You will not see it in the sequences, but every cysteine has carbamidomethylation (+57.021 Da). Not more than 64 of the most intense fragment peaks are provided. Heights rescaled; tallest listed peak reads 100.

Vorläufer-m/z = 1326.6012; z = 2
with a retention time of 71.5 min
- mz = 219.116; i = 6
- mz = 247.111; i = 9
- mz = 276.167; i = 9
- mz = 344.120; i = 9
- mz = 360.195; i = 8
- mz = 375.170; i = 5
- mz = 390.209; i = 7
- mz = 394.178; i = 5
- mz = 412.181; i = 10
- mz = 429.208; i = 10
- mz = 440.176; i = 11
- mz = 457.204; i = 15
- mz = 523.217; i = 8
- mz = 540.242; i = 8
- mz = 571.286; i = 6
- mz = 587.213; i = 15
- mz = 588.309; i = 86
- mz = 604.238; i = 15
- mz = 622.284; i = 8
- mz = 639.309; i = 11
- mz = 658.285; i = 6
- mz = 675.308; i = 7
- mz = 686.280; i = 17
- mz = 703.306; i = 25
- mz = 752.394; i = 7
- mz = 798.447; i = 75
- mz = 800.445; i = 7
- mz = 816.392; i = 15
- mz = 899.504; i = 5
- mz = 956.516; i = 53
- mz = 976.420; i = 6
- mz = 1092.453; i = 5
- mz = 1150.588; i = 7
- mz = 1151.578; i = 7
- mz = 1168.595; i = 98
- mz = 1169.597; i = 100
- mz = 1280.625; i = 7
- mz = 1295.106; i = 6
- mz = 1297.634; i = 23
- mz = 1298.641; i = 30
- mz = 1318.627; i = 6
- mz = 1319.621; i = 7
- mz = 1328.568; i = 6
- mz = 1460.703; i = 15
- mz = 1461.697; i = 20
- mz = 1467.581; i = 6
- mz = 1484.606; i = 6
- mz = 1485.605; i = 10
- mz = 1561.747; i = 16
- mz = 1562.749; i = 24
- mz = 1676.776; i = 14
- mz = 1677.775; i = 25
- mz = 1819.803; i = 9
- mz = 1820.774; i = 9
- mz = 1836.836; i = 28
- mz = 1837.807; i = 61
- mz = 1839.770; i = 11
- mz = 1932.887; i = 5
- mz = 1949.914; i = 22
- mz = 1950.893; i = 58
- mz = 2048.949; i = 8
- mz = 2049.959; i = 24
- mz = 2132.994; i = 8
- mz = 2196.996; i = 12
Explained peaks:
- 219.116: internal M(+15.99)V-CO
- 247.111: internal M(+15.99)V
- 276.167: y2
- 344.120: b4
- 360.195: internal IM(+15.99)V
- 375.170: internal NIM(+15.99)
- 390.209: y3
- 429.208: a5
- 440.176: b5-NH3
- 457.204: b5
- 540.242: b6-CH4SO
- 571.286: y5-NH3
- 587.213: b6-NH3
- 588.309: y5
- 604.238: b6
- 639.309: b7-CH4SO
- 675.308: a7
- 686.280: b7-NH3
- 703.306: b7
- 752.394: b8-CH4SO
- 798.447: y7
- 816.392: b8
- 956.516: y9
- 976.420: b9
- 1150.588: y11-H2O
- 1151.578: y11-NH3
- 1168.595: y11
- 1169.597: y11 isotope
- 1297.634: y12
- 1298.641: y12 isotope
- 1460.703: y13
- 1461.697: y13 isotope
- 1467.581: b13-NH3
- 1484.606: b13
- 1561.747: y14
- 1562.749: y14 isotope
- 1676.776: y15
- 1677.775: y15 isotope
- 2048.949: y18
Proposed peptide: GGDNIM(+15.99)VLCDTYEPDGTPLPTNTR - 99%
Chemical formula: C110H174N30O42S2
Theoretical neutral mass: 2651.1843 Da
Precursor error: +1.3 ppm
Intensity explained: 71%
Backbone bonds with an ion: 15 of 23
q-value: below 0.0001
Taxon: Ectocarpus siliculosus
Order not fixed by the main ion series: G1-N4, P14-D15, G16-T17, P18-L19, P20-T21, T23-R24

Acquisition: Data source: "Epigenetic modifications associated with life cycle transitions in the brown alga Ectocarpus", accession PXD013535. The origin of the sample is Ectocarpus siliculosus. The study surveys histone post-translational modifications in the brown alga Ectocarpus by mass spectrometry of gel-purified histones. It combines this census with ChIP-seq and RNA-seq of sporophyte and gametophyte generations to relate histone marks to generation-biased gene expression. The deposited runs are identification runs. Sample details: strain: Ec32; material: histones from isolated nuclei; extract: acid-extracted histones, SDS-PAGE gel band, protease digest. Proteolysis was carried out with trypsin. Tandem mass spectra were obtained on Q Exactive HF-X by means of HCD fragmentation.